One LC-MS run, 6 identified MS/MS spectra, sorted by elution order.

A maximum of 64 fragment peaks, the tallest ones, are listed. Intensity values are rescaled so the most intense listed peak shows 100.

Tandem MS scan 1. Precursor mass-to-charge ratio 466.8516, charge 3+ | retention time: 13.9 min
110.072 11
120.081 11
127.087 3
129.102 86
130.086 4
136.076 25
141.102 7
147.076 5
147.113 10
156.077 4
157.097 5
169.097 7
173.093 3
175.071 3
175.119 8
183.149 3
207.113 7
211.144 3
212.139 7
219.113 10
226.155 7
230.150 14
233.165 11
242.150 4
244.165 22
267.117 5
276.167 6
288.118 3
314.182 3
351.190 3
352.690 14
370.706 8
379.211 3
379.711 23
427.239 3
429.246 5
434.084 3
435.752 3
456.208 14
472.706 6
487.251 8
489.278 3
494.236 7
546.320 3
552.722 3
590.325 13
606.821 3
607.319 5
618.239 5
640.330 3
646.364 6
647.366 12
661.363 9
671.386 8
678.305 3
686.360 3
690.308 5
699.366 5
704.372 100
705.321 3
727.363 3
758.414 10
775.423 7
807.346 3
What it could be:
1. YMC[+57.0215]HEAC[+57.0215]YHK (prob. 0.90)
PTMs: carbamidomethylation on C3 and carbamidomethylation on C7 | Theoretical neutral mass: 1397.5315 Da | Backbone bonds with an ion: 6 of 9 | From protein: protein kinase C (A0A0F7SJV3) | Order not shown by the fragments: A6-H9
Explained peaks: [(110.072, "imm H"), (129.102, "y1-H2O"), (130.086, "y1-NH3"), (136.076, "imm Y"), (147.113, "y1"), (267.117, "a2"), (472.706, "y7++"), (552.722, "y8++"), (618.239, "y9++"), (678.305, "y5"), (807.346, "y6")]

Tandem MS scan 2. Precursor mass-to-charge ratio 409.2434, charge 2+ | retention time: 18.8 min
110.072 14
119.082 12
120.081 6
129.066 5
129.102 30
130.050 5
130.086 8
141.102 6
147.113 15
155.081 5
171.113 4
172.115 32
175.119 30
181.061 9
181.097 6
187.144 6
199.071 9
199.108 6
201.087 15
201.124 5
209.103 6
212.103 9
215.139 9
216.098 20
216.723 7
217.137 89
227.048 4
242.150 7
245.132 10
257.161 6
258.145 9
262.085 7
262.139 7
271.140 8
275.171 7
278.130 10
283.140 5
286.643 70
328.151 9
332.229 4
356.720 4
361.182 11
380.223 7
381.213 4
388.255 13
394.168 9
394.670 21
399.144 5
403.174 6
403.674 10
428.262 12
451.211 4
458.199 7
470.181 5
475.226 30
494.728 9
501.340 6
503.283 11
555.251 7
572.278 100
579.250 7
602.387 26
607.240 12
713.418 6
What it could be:
1. SQTILQK (prob. 0.90)
PTMs: none | Theoretical neutral mass: 816.4705 Da | Backbone bonds with an ion: 5 of 6 | From protein: Nuclear pore complex protein Nup153 (A0A0F7STS7) | Order not shown by the fragments: S1-Q2
Explained peaks: [(129.102, "y1-H2O"), (130.086, "y1-NH3"), (147.113, "y1"), (199.071, "b2-NH3"), (216.098, "b2"), (257.161, "y2-H2O"), (258.145, "y2-NH3"), (275.171, "y2"), (356.720, "y6-H2O++"), (388.255, "y3"), (501.340, "y4"), (602.387, "y5"), (713.418, "y6-NH3")]

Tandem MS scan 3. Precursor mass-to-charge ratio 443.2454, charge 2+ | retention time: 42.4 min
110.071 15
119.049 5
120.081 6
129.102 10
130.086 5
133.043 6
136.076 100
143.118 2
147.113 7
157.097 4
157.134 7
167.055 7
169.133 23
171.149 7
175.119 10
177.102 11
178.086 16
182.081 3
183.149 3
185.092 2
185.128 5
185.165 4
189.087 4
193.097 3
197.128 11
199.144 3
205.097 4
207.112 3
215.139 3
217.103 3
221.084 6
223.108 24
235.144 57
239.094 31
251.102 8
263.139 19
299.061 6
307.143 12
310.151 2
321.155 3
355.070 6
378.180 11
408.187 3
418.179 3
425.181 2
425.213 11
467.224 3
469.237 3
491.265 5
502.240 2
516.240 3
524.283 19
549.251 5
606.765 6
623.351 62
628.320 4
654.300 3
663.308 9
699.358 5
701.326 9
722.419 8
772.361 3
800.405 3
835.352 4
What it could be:
1. YVVVSYR (prob. 0.99)
PTMs: none | Theoretical neutral mass: 884.4756 Da | Backbone bonds with an ion: 5 of 6 | From protein: Glia maturation factor beta (A0A0F7SMQ7) | Order not shown by the fragments: S5-Y6
Explained peaks: [(136.076, "imm Y"), (171.149, "internal VV-CO"), (175.119, "y1"), (199.144, "internal VV"), (223.108, "internal SY-CO"), (235.144, "a2"), (251.102, "internal SY"), (263.139, "b2"), (321.155, "y2-NH3"), (408.187, "y3-NH3"), (425.213, "y3"), (524.283, "y4"), (623.351, "y5"), (722.419, "y6")]

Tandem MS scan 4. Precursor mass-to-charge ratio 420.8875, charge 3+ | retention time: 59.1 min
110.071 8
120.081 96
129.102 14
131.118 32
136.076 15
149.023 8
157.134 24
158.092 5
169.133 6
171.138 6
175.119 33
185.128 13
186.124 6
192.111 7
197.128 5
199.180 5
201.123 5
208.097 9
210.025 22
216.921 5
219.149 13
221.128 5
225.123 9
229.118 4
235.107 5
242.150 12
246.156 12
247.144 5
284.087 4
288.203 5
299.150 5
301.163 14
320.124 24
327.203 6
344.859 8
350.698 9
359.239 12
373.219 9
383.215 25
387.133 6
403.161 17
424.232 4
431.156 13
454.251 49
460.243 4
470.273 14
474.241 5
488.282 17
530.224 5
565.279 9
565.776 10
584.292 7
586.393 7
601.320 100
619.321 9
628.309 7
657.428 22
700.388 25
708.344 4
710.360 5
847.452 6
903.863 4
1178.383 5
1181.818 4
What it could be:
1. LQGDFVFAHAR (prob. 0.99)
PTMs: none | Theoretical neutral mass: 1259.6411 Da | Backbone bonds with an ion: 8 of 10 | From protein: 60s ribosomal protein l5 (A0A0F7SHW7) | Order not shown by the fragments: L1-Q2, G3-D4
Explained peaks: [(110.071, "imm H"), (120.081, "imm F"), (158.092, "y1-NH3"), (175.119, "y1"), (192.111, "y3++"), (219.149, "internal FV-CO"), (225.123, "b2-NH3"), (242.150, "b2"), (246.156, "y2"), (247.144, "internal FV"), (301.163, "y5++"), (320.124, "internal GDF"), (350.698, "y6++"), (383.215, "y3"), (424.232, "y7++"), (454.251, "y4"), (565.279, "y10-H2O++"), (565.776, "y10-NH3++"), (584.292, "y5-NH3"), (601.320, "y5"), (700.388, "y6"), (847.452, "y7")]

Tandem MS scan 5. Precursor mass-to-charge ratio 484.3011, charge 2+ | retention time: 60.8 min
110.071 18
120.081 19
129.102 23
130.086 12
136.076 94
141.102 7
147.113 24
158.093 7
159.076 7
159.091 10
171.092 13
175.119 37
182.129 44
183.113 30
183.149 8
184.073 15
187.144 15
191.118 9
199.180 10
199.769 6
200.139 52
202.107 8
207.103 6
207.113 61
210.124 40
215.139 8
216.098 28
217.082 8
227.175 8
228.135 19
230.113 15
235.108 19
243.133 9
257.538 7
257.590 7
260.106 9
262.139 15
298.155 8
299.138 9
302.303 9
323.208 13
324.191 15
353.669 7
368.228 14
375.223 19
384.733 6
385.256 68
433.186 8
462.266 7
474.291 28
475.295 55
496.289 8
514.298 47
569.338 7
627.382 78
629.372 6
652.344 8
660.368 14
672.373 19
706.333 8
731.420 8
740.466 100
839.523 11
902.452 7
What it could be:
1. QVILEPLR (prob. 0.99)
PTMs: none | Theoretical neutral mass: 966.5862 Da | Backbone bonds with an ion: 5 of 7 | From protein: MICOS complex subunit (A0A0F7SKQ0) | Order not shown by the fragments: Q1-V2, P6-L7
Explained peaks: [(158.093, "y1-NH3"), (175.119, "y1"), (199.180, "internal IL-CO"), (200.139, "a2"), (210.124, "b2-H2O"), (215.139, "internal LE-CO"), (227.175, "internal IL"), (228.135, "b2"), (243.133, "internal LE"), (323.208, "b3-H2O"), (324.191, "b3-NH3"), (368.228, "y3-NH3"), (385.256, "y3"), (475.295, "parent-H2O++"), (496.289, "y4-H2O"), (514.298, "y4"), (627.382, "y5"), (740.466, "y6")]

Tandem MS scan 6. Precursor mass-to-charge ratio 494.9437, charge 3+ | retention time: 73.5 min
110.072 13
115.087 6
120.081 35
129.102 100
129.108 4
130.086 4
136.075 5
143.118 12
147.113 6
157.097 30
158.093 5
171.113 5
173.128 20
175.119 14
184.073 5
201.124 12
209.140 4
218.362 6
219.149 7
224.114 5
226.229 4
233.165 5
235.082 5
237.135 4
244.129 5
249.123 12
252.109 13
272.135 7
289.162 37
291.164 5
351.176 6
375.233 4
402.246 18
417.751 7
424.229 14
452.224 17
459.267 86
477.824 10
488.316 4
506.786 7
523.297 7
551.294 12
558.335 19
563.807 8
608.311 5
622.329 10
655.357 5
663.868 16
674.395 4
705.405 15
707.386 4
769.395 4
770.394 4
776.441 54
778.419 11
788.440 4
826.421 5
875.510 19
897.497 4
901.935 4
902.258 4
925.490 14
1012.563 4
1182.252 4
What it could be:
1. GVSINHVAFVGIGGR (prob. 0.99)
PTMs: none | Theoretical neutral mass: 1481.8103 Da | Backbone bonds with an ion: 12 of 14 | From protein: WD40 repeat protein (A0A0F7SS55) | Order not shown by the fragments: G1-V2
Explained peaks: [(110.072, "imm H"), (120.081, "imm F"), (129.102, "a2"), (143.118, "internal VA-CO"), (157.097, "b2"), (158.093, "y1-NH3"), (171.113, "internal VA"), (173.128, "internal SI-CO"), (175.119, "y1"), (201.124, "internal SI"), (209.140, "internal HV-CO"), (224.114, "internal NH-CO"), (237.135, "internal HV"), (244.129, "b3"), (252.109, "internal NH"), (272.135, "y3-NH3"), (289.162, "y3"), (351.176, "internal NHV"), (402.246, "y4"), (452.224, "internal SINH"), (459.267, "y5"), (506.786, "y10++"), (558.335, "y6"), (563.807, "y11++"), (608.311, "b6"), (655.357, "y13-NH3++"), (663.868, "y13++"), (705.405, "y7"), (707.386, "b7"), (776.441, "y8"), (778.419, "b8"), (875.510, "y9"), (897.497, "a9"), (925.490, "b9"), (1012.563, "y10")]

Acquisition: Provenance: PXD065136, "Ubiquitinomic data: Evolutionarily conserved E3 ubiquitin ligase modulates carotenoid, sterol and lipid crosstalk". In terms of species, the sample is from Phaffia rhodozyma. Sample details: strain: CBS 6938; genotype: wild type; material: cells; time: 12 h culture; extract: K-ε-GG ubiquitin remnant peptide enrichment. The digestion used trypsin. Which instrument and fragmentation? Q Exactive HF-X and HCD.